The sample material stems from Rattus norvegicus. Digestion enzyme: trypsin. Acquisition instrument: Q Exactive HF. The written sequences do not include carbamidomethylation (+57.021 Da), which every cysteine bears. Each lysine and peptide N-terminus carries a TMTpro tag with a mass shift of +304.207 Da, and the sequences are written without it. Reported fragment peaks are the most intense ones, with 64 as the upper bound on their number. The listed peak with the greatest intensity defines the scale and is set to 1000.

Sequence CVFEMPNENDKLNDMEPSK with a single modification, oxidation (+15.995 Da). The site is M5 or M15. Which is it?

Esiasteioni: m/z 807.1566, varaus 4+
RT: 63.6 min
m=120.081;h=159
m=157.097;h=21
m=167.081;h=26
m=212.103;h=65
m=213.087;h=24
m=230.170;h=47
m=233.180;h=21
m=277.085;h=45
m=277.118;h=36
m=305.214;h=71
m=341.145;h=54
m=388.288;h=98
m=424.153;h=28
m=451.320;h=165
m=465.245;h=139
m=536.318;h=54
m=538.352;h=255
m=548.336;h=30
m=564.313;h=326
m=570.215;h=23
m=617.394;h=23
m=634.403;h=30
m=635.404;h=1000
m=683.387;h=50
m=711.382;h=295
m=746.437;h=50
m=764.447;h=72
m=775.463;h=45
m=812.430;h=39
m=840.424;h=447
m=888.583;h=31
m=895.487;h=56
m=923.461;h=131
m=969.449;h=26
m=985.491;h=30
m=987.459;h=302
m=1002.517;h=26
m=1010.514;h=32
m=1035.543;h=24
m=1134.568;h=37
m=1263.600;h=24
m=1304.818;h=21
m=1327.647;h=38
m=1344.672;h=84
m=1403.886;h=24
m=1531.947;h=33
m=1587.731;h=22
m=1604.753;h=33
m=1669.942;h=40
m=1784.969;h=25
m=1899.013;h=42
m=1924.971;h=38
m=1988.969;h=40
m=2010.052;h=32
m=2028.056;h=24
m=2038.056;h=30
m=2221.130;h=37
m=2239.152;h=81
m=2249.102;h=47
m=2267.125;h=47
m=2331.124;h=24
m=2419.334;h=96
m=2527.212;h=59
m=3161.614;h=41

M5, not M15, is consistent with y5 at 895.487, b5 at 987.459 and y14 at 2239.152. M5 carries the modification: CVFEM[+15.9949]PNENDKLNDMEPSK.

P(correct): 99%
Peak identities: 120.081 = immonium F, 212.103 = int(PN), 277.085 = int(EM[+15.9949]), 277.118 = int(FE), 305.214 = intact tag, 341.145 = int(PNE), 424.153 = int(FEM[+15.9949]), 451.320 = y1, 465.245 = b1, 536.318 = a2, 538.352 = y2, 548.336 = int(DK), 564.313 = b2, 570.215 = int(PNEND), 617.394 = y3-H2O, 635.404 = y3, 683.387 = a3, 711.382 = b3, 746.437 = y4-H2O, 764.447 = y4, 775.463 = int(NDKL), 812.430 = a4, 840.424 = b4, 895.487 = y5, 923.461 = b5-CH4SO, 969.449 = b5-H2O, 987.459 = b5, 1002.517 = int(PNENDK), 1010.514 = y6, 1263.600 = b8-CH4SO, 1669.942 = y9, 1784.969 = y10, 1899.013 = y11, 1924.971 = b11-CH4SO, 1988.969 = b11, 2010.052 = y12-H2O, 2028.056 = y12, 2038.056 = b12-CH4SO, 2221.130 = y14-H2O, 2239.152 = y14, 2267.125 = b14-CH4SO, 2331.124 = b14, 2527.212 = b16-CH4SO